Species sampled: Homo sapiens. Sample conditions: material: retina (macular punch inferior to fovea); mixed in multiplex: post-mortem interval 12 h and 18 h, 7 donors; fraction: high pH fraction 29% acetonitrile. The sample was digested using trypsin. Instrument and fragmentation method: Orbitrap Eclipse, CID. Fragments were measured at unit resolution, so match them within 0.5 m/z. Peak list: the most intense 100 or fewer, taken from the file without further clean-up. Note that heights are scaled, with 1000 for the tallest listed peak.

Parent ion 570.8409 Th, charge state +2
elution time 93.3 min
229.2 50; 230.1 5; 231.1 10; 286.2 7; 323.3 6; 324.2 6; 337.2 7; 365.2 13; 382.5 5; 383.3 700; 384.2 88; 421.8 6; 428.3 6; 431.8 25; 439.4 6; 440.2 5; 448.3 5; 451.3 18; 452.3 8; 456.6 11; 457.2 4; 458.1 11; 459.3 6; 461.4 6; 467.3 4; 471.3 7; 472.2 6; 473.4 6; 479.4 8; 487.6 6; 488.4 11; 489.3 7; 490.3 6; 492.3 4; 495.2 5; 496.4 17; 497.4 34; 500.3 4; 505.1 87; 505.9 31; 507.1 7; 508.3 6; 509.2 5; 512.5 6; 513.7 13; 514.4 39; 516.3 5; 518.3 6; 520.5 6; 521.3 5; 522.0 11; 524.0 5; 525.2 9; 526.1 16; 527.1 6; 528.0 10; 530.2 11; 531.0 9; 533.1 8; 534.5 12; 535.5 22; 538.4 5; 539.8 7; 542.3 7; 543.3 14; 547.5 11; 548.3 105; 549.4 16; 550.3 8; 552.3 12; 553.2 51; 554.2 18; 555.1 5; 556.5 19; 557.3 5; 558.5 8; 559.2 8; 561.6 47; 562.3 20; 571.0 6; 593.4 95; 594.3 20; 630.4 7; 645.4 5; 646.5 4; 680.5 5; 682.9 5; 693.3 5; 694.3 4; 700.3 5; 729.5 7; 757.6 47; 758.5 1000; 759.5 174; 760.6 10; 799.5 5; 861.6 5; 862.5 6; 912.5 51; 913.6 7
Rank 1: [TMTpro]-GWPLPGPL
ID confidence: high
Calculated monoisotopic mass: 1139.6664 Da
Share of listed intensity explained: 70%
Backbone bonds with an ion: 3 of 7
Taxon: Homo sapiens
Order taken from the database: G1-W2, P3-L4, P5-G6, P7-L8
Fragment matches: 229.2 = y2, 383.3 = y4, 384.2 = y4 iso1, 548.3 = b2, 549.4 = b2 iso1, 593.4 = y6, 594.3 = y6 iso1, 758.5 = b4, 759.5 = b4 iso1, 912.5 = b6, 913.6 = b6 iso1